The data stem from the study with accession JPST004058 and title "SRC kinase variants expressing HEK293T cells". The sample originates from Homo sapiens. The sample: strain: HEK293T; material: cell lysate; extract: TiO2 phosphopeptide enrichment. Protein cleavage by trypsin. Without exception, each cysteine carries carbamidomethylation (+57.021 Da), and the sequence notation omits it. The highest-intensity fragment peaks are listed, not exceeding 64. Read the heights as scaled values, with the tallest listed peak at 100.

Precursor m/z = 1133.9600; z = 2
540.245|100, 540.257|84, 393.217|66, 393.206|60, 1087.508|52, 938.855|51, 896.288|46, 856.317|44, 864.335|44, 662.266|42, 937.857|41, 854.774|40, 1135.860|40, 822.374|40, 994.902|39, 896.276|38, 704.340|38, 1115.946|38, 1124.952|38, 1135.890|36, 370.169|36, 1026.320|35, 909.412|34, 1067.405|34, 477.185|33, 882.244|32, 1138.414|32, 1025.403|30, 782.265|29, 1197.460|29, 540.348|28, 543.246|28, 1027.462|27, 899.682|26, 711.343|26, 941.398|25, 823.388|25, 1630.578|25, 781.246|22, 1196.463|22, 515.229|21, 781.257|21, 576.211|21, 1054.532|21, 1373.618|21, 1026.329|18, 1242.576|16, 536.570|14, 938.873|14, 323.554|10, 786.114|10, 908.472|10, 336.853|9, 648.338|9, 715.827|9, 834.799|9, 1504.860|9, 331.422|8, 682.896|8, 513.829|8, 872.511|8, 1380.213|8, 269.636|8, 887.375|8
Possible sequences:
  [Gln->pyro-Glu]-QPAIM[Oxidation]PGQSYGLEDGSCSY[Phospho]K [0.90]
Modified residues: cyclisation to pyroglutamate on the N-terminus, oxidation on M5 and phosphorylation on Y19
Chemical formula: C93H140N23O37PS2
Calculated mass: 2265.8960 Da
Error: +4.2 ppm
Explained intensity: 29%
Source protein: Heterogeneous nuclear ribonucleoprotein L (HNRNPL, P14866)
Protein's organism: Homo sapiens
Residues the ladder does not order: Q1-I4, G7-Q8, Y10-G11, G15-K20
Matched peaks: 540.245: b5, 393.217: b4, 896.288: y7, 864.335: y15(2+), 937.857: y16(2+), 822.374: b8, 1124.952: p-H2O(2+), 370.169: internal PGQS, 909.412: b9, 1138.414: y9, 1630.578: y14, 781.257: y6, 1242.576: b12